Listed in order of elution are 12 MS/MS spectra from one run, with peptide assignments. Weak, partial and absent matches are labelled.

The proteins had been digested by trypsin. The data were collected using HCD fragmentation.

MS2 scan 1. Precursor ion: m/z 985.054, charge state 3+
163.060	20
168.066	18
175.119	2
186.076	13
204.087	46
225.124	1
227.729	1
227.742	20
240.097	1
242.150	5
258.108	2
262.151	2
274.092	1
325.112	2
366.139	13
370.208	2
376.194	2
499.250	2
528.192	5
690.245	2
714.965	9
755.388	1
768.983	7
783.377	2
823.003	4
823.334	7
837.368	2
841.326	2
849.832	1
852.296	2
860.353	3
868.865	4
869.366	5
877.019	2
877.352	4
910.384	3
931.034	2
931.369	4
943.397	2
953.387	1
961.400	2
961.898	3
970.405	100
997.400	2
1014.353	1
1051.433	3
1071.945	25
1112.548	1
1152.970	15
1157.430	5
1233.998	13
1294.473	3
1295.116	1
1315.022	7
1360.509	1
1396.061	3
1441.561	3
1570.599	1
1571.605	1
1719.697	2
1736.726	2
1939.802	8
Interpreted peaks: 175.119 -> y1 | 262.151 -> y2 | 376.194 -> y3 | 242.150 -> b2 | 370.208 -> b3 | 499.250 -> b4 | 783.377 -> b6 | 225.124 -> b2-NH3 | 755.388 -> a6 | 168.066 -> oxonium HexNAc-2H2O | 186.076 -> oxonium HexNAc-H2O | 204.087 -> oxonium HexNAc | 366.139 -> oxonium HexHexNAc | 528.192 -> oxonium Hex2HexNAc | 714.965 -> Y2³⁺ | 768.983 -> Y3³⁺ | 823.003 -> Y4³⁺ | 868.865 -> Y0²⁺ | 877.019 -> Y5³⁺ | 970.405 -> Y1²⁺ | 1071.945 -> Y2²⁺ | 1152.970 -> Y3²⁺ | 1233.998 -> Y4²⁺ | 1315.022 -> Y5²⁺ | 1736.726 -> Y0 | 1939.802 -> Y1 | 240.097 -> QE-H2O internal | 258.108 -> QE internal | 823.334 -> Y4³⁺ isotope | 869.366 -> Y0²⁺ isotope | 877.352 -> Y5³⁺ isotope
Call: LQQEFHC[Carbamidomethyl]C[Carbamidomethyl]GSN[Glycan:HexNAc2Hex5]NSR
Certainty: highly likely, 90%

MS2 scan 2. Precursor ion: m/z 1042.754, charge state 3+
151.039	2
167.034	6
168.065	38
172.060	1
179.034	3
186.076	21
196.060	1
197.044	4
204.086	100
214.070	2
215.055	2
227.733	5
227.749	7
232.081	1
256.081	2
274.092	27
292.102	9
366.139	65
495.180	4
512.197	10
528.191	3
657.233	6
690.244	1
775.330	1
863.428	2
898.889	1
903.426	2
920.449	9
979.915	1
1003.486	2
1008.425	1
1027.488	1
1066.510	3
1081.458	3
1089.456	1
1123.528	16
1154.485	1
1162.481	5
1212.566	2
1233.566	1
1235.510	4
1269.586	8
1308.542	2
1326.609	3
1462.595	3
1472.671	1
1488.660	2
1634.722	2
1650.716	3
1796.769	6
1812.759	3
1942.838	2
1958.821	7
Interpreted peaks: nothing assigned
Call: no confident match

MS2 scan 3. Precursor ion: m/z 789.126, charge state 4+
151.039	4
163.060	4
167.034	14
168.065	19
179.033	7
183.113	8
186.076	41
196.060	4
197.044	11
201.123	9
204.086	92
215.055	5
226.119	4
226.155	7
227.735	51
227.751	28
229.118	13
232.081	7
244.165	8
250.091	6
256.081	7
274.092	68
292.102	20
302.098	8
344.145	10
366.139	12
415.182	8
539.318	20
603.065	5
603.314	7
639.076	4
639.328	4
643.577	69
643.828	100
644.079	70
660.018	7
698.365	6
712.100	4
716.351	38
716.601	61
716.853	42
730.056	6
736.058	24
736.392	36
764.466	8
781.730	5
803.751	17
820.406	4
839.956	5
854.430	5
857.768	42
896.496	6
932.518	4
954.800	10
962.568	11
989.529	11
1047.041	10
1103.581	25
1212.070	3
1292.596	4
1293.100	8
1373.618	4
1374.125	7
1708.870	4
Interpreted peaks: 244.165 -> y2 | 539.318 -> y5 | 764.466 -> y7 | 962.568 -> y9 | 839.956 -> y15²⁺ | 896.496 -> y16²⁺ | 989.529 -> y18²⁺ | 660.018 -> y18³⁺ | 1047.041 -> y19²⁺ | 698.365 -> y19³⁺ | 229.118 -> b2 | 344.145 -> b3 | 415.182 -> b4 | 226.155 -> y2-H2O | 201.123 -> a2 | 168.065 -> oxonium HexNAc-2H2O | 186.076 -> oxonium HexNAc-H2O | 204.086 -> oxonium HexNAc | 274.092 -> oxonium NeuAc-H2O | 292.102 -> oxonium NeuAc | 366.139 -> oxonium HexHexNAc | 603.065 -> Y1⁴⁺ | 736.058 -> Y0³⁺ | 803.751 -> Y1³⁺ | 1103.581 -> Y0²⁺ | 302.098 -> DDA internal | 603.314 -> Y1⁴⁺ isotope | 736.392 -> Y0³⁺ isotope
Call: LDDALEDTDKKPTPKPPTPK, carrying O-linked sugar of composition HexNAc1Hex1NeuAc2 (+947.323 Da) at an undetermined site
Certainty: highly likely, 90%

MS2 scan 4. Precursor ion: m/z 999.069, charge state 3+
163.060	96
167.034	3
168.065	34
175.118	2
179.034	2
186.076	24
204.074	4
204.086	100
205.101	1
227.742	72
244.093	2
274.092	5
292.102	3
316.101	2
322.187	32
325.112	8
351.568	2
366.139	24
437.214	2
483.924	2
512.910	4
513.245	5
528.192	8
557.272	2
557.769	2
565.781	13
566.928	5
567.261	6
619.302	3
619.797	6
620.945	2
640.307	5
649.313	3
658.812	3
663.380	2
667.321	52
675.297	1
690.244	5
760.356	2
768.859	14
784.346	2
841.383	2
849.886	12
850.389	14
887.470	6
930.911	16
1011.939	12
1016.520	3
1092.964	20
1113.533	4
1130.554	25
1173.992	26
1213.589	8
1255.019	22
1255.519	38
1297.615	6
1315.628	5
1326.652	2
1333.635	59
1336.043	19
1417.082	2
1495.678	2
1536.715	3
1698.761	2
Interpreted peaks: 175.118 -> y1 | 322.187 -> y2 | 437.214 -> y3 | 663.380 -> y5 | 887.470 -> y7 | 1016.520 -> y8 | 244.093 -> b2 | 168.065 -> oxonium HexNAc-2H2O | 186.076 -> oxonium HexNAc-H2O | 204.086 -> oxonium HexNAc | 366.139 -> oxonium HexHexNAc | 512.910 -> Y2³⁺ | 528.192 -> oxonium Hex2HexNAc | 565.781 -> Y0²⁺ | 566.928 -> Y3³⁺ | 620.945 -> Y4³⁺ | 667.321 -> Y1²⁺ | 768.859 -> Y2²⁺ | 849.886 -> Y3²⁺ | 930.911 -> Y4²⁺ | 1011.939 -> Y5²⁺ | 1130.554 -> Y0 | 1333.635 -> Y1 | 1536.715 -> Y2 | 1698.761 -> Y3 | 513.245 -> Y2³⁺ isotope | 567.261 -> Y3³⁺ isotope | 850.389 -> Y3²⁺ isotope
Call: NESHLIDFR with an N-glycan of about 1865 Da, composition not settled
Certainty: highly likely, 90%

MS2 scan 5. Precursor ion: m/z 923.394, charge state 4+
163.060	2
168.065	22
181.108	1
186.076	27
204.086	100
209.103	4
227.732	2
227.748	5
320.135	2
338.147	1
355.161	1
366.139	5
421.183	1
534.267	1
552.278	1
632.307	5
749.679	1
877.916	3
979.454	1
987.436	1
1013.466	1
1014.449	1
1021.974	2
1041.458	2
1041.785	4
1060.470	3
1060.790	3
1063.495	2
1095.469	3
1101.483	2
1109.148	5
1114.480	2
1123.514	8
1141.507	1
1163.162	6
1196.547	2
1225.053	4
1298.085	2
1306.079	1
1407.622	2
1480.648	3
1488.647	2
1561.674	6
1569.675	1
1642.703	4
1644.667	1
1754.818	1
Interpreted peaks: 632.307 -> y5 | 1014.449 -> y8 | 1101.483 -> y9 | 209.103 -> b2 | 338.147 -> b3 | 552.278 -> b5 | 1196.547 -> y10-H2O | 320.135 -> b3-H2O | 421.183 -> b4-H2O | 534.267 -> b5-H2O | 181.108 -> a2 | 168.065 -> oxonium HexNAc-2H2O | 186.076 -> oxonium HexNAc-H2O | 204.086 -> oxonium HexNAc | 366.139 -> oxonium HexHexNAc | 1021.974 -> Y0²⁺ | 1123.514 -> Y1²⁺ | 1225.053 -> Y2²⁺ | 1298.085 -> Y2+Fuc²⁺ | 1306.079 -> Y3²⁺ | 355.161 -> PQE internal
Call: HAETIYN[Glycan:HexNAc5Hex3Fuc1]ISMNHPQEMK
Certainty: highly likely, 90%

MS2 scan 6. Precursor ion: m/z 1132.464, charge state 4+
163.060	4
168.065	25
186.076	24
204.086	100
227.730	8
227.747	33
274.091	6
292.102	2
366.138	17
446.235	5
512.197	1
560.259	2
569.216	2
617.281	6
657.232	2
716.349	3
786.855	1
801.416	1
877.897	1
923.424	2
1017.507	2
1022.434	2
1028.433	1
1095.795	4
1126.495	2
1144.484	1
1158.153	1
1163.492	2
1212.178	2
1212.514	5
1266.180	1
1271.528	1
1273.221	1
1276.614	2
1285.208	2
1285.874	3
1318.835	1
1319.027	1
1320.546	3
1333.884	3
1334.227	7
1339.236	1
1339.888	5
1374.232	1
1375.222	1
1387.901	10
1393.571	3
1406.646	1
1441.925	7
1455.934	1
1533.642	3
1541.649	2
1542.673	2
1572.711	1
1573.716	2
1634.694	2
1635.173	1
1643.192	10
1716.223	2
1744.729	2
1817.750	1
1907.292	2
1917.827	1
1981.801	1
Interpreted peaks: 560.259 -> y4 | 617.281 -> y5 | 716.349 -> y6 | 1017.507 -> y9 | 1276.614 -> y11 | 1917.827 -> y16 | 168.065 -> oxonium HexNAc-2H2O | 186.076 -> oxonium HexNAc-H2O | 204.086 -> oxonium HexNAc | 366.138 -> oxonium HexHexNAc | 512.197 -> oxonium HexHexNAcFuc | 1095.795 -> Y1³⁺ | 1144.484 -> Y1+Fuc³⁺ | 1163.492 -> Y2³⁺ | 1212.178 -> Y2+Fuc³⁺ | 1271.528 -> Y4³⁺ | 1541.649 -> Y0²⁺ | 1643.192 -> Y1²⁺ | 1716.223 -> Y1+Fuc²⁺ | 1744.729 -> Y2²⁺ | 1817.750 -> Y2+Fuc²⁺ | 1212.514 -> Y2+Fuc³⁺ isotope
Call: AIDYC[Carbamidomethyl]SFGNHSC[Carbamidomethyl]QHEC[Carbamidomethyl]VSTLVGPQC[Carbamidomethyl]R with an N-glycan of about 1445 Da, composition not settled
Certainty: highly likely, 90%

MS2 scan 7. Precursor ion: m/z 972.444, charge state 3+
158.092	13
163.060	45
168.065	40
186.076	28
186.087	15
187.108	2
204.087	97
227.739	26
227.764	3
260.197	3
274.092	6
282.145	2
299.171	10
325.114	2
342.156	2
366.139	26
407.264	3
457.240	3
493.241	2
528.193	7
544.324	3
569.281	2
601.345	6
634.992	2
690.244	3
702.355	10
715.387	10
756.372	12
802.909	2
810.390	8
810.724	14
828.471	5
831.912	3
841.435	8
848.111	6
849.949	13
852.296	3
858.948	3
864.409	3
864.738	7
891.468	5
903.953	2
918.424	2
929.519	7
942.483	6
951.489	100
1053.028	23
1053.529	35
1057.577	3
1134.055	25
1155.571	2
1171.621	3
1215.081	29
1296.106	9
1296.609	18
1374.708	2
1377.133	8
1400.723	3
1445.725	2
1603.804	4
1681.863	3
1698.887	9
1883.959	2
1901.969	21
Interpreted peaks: 260.197 -> y2 | 407.264 -> y3 | 544.324 -> y4 | 601.345 -> y5 | 715.387 -> y6 | 828.471 -> y7 | 929.519 -> y8 | 1057.577 -> y9 | 1171.621 -> y10 | 1400.723 -> y13 | 186.087 -> b2 | 299.171 -> b3 | 457.240 -> b5 | 1155.571 -> b12 | 282.145 -> b3-NH3 | 158.092 -> a2 | 168.065 -> oxonium HexNAc-2H2O | 186.076 -> oxonium HexNAc-H2O | 204.087 -> oxonium HexNAc | 366.139 -> oxonium HexHexNAc | 528.193 -> oxonium Hex2HexNAc | 702.355 -> Y2³⁺ | 756.372 -> Y3³⁺ | 810.390 -> Y4³⁺ | 849.949 -> Y0²⁺ | 864.409 -> Y5³⁺ | 951.489 -> Y1²⁺ | 1053.028 -> Y2²⁺ | 1134.055 -> Y3²⁺ | 1215.081 -> Y4²⁺ | 1296.106 -> Y5²⁺ | 1698.887 -> Y0 | 1901.969 -> Y1 | 342.156 -> GHF internal | 810.724 -> Y4³⁺ isotope | 864.738 -> Y5³⁺ isotope | 1053.529 -> Y2²⁺ isotope | 1296.609 -> Y5²⁺ isotope
Call: NALGTANQTINGHFLK, glycosylated (about 1216 Da of glycan, composition uncertain)
Certainty: highly likely, 90%

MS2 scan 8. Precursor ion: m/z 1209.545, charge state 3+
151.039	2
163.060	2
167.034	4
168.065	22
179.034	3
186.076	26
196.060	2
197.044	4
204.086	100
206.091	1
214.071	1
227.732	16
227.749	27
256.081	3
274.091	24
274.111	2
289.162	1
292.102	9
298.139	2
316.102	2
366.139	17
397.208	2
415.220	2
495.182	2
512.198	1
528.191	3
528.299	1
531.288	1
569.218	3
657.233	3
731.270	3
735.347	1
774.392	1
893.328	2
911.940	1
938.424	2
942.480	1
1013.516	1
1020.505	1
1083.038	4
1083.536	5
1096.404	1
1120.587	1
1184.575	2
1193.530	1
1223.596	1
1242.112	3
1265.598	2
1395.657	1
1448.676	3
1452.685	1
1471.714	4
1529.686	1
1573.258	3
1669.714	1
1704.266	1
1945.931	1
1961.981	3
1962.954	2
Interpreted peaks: 735.347 -> y6 | 774.392 -> y14²⁺ | 415.220 -> b4 | 528.299 -> b5 | 942.480 -> b9 | 1013.516 -> b10 | 298.139 -> b3-H2O | 397.208 -> b4-H2O | 168.065 -> oxonium HexNAc-2H2O | 186.076 -> oxonium HexNAc-H2O | 204.086 -> oxonium HexNAc | 366.139 -> oxonium HexHexNAc | 528.191 -> oxonium Hex2HexNAc | 1083.038 -> Y1²⁺ | 1184.575 -> Y2²⁺ | 1265.598 -> Y3²⁺ | 1961.981 -> Y0 | 1083.536 -> Y1²⁺ isotope
Call: DVTVIEGEVATISC[Carbamidomethyl]QVNK carrying about 1664 Da of N-glycan of unsettled composition, taking the precursor as the M+1 isotope peak
Certainty: highly likely, 90%

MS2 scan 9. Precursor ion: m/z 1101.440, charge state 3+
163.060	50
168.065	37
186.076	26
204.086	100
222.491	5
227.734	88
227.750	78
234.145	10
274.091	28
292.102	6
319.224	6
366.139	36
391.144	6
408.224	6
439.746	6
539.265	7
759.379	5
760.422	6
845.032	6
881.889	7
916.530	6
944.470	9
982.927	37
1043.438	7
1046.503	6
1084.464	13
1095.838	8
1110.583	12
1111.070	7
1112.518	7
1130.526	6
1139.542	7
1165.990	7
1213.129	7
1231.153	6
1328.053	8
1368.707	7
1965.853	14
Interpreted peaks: 408.224 -> y3 | 539.265 -> y4 | 944.470 -> y7 | 1130.526 -> y8 | 1112.518 -> y8-H2O | 1043.438 -> b9-NH3 | 168.065 -> oxonium HexNAc-2H2O | 186.076 -> oxonium HexNAc-H2O | 204.086 -> oxonium HexNAc | 366.139 -> oxonium HexHexNAc | 982.927 -> Y1²⁺ | 1084.464 -> Y2²⁺
Call: AC[Carbamidomethyl]NATNWIEYMFNK carrying about 1541 Da of N-glycan of unsettled composition
Certainty: highly likely, 90%

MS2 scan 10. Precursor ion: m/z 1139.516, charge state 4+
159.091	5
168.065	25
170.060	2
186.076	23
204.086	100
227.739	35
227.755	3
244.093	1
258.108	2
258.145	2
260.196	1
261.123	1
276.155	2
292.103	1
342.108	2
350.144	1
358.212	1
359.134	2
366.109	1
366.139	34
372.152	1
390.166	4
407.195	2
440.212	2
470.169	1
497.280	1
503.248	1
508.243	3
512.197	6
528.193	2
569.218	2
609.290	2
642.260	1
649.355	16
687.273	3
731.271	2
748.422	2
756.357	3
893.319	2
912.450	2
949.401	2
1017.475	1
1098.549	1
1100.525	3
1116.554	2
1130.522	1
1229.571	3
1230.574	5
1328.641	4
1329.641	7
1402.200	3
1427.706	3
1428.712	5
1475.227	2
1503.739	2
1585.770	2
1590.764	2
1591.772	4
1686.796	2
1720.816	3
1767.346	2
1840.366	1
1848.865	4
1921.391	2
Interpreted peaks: 260.196 -> y2 | 649.355 -> y5 | 748.422 -> y6 | 258.108 -> b2 | 1116.554 -> b10 | 440.212 -> b4-H2O | 1098.549 -> b10-H2O | 168.065 -> oxonium HexNAc-2H2O | 186.076 -> oxonium HexNAc-H2O | 204.086 -> oxonium HexNAc | 292.103 -> oxonium NeuAc | 366.139 -> oxonium HexHexNAc | 528.193 -> oxonium Hex2HexNAc | 1402.200 -> Y1²⁺ | 1503.739 -> Y2²⁺ | 261.123 -> PY internal | 358.212 -> PFL internal | 372.152 -> PYE-H2O internal | 390.166 -> PYE internal | 503.248 -> PYEI internal
Call: EQTVSDPFLVVSNTSTFVPYEIK, glycosylated (about 1955 Da of glycan, composition uncertain)
Certainty: highly likely, 90%

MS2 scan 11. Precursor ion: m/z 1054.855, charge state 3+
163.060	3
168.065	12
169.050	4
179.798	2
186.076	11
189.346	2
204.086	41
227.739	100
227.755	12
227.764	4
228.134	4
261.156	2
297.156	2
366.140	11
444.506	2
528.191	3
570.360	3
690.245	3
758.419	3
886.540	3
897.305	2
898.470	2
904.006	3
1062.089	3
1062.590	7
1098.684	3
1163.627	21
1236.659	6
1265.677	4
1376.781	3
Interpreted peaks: 261.156 -> y2 | 570.360 -> y5 | 886.540 -> y8 | 1098.684 -> y10 | 1376.781 -> y12 | 228.134 -> b2 | 297.156 -> b3-H2O | 168.065 -> oxonium HexNAc-2H2O | 186.076 -> oxonium HexNAc-H2O | 204.086 -> oxonium HexNAc | 366.140 -> oxonium HexHexNAc | 528.191 -> oxonium Hex2HexNAc | 1062.089 -> Y0²⁺ | 1163.627 -> Y1²⁺ | 1236.659 -> Y1+Fuc²⁺ | 1062.590 -> Y0²⁺ isotope
Call: N[Glycan:HexNAc2Hex3Fuc1]LSFATIYDVLSTKPVLNK with an M+1 precursor
Certainty: highly likely, 90%

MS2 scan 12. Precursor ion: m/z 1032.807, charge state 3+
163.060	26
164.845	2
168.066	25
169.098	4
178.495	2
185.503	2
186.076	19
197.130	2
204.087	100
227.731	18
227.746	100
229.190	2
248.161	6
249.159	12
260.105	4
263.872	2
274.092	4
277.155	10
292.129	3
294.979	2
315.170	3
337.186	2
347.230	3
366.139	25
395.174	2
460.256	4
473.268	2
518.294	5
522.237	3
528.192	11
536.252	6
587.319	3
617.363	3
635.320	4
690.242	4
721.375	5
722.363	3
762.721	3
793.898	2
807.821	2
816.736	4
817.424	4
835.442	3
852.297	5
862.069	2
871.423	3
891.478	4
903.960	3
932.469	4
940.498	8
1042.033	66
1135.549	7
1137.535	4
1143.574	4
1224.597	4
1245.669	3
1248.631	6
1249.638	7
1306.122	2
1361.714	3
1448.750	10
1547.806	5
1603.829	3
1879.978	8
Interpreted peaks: 248.161 -> y2 | 347.230 -> y3 | 518.294 -> y5 | 617.363 -> y6 | 932.469 -> y9 | 1245.669 -> y12 | 1603.829 -> y16 | 277.155 -> b2 | 536.252 -> b5 | 635.320 -> b6 | 722.363 -> b7 | 835.442 -> b8 | 817.424 -> b8-H2O | 249.159 -> a2 | 168.066 -> oxonium HexNAc-2H2O | 186.076 -> oxonium HexNAc-H2O | 204.087 -> oxonium HexNAc | 366.139 -> oxonium HexHexNAc | 528.192 -> oxonium Hex2HexNAc | 762.721 -> Y2³⁺ | 816.736 -> Y3³⁺ | 940.498 -> Y0²⁺ | 1042.033 -> Y1²⁺ | 1143.574 -> Y2²⁺ | 1224.597 -> Y3²⁺ | 1879.978 -> Y0 | 260.105 -> AGM internal | 292.129 -> YAG internal
Call: IYAGMVSLLDEAVGN[Glycan:HexNAc2Hex5]VTK
Certainty: highly likely, 90%